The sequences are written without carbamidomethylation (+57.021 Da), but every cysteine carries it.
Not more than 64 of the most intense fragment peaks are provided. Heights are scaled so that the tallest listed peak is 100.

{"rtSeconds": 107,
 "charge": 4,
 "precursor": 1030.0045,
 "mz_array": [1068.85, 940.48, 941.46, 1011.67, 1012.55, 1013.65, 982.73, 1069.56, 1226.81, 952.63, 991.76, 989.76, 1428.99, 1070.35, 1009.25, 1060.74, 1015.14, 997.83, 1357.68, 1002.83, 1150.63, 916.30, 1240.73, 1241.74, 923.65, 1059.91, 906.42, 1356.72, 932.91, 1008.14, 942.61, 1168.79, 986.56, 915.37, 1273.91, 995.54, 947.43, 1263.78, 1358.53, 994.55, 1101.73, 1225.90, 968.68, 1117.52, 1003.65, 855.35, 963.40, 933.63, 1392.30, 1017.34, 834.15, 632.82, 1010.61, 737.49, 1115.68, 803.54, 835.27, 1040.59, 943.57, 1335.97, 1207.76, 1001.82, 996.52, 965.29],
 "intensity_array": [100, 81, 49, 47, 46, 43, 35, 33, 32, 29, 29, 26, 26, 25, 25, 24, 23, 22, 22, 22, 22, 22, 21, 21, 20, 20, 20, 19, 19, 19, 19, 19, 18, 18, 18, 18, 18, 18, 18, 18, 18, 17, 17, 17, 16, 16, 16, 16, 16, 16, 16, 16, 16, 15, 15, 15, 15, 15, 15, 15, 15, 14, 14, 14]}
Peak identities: y20^2 at 1068.85 | b9 at 940.48 | b9+i at 941.46 | b19-H2O^2 at 982.73 | b19^2 at 991.76 | b11 at 1150.63 | y25^2 at 1356.72 | y22^2 at 1168.79 | b12 at 1263.78 | y26^2 at 1392.30 | b16^2 at 834.15
First choice: HSGQTWSGVPIIAANM[+15.9949]DTVGTFEM[+15.9949]AQALAGFDILTAVHK (confidence 0.90)
PTMs: oxidation on M16 and oxidation on M24 | Chemical formula: C182H282N48O57S2 | Precursor mass error: -4.8 ppm | Measured neutral mass: 4115.989 Da

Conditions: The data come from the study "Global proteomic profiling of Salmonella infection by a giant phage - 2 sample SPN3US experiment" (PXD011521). Proteolysis: trypsin. The instrument was LTQ Orbitrap Velos. Expect fragment mass errors of up to 0.5 m/z.